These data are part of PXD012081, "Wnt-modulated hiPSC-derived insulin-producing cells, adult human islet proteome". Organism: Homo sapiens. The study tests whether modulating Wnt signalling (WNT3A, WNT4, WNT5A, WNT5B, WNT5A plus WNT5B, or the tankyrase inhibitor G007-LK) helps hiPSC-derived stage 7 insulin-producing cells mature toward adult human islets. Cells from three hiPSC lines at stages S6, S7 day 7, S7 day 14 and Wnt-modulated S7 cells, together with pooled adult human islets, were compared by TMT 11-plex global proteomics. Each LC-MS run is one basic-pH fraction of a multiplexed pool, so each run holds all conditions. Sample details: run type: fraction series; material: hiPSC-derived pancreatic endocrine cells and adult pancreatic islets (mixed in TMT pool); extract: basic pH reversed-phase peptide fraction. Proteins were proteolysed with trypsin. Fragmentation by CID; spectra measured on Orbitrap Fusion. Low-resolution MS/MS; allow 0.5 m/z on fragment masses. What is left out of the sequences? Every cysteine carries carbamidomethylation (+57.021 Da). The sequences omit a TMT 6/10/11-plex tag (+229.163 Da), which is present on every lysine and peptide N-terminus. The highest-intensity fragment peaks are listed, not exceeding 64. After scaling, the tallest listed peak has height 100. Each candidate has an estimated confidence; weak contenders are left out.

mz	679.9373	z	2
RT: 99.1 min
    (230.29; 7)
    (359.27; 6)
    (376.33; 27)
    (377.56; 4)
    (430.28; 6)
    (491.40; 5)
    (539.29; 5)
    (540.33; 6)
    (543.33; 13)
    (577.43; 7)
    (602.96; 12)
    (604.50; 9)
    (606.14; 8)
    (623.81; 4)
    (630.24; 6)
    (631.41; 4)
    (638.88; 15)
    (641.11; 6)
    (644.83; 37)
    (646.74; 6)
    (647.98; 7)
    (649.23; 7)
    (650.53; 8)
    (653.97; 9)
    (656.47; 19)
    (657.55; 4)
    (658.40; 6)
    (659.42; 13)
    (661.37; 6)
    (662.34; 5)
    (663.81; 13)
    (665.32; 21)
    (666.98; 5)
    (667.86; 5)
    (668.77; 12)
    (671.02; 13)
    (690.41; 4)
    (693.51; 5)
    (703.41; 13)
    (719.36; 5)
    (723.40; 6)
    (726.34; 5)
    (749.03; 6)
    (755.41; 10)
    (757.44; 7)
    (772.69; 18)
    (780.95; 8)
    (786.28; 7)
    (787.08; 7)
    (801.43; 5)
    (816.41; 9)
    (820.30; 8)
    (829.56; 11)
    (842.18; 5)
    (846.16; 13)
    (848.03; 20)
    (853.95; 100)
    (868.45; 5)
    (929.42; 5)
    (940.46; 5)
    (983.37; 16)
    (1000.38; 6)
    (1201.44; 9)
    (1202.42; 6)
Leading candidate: EALIVIDK
Chance of being right: 0.99
Formula: C57[13C]8H113N11[15N]2O17
Calculated mass: 1357.8586 Da
Bond coverage: 6 of 7
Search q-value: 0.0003
Protein's organism: Homo sapiens
Interpreted peaks:
mz,ion
376.33,y_1
430.28,b_2
491.40,y_2
543.33,b_3
604.50,y_3
656.47,b_4
657.55,b_4 isotope
671.02,prec-H2O++
703.41,y_4
755.41,b_5
816.41,y_5
868.45,b_6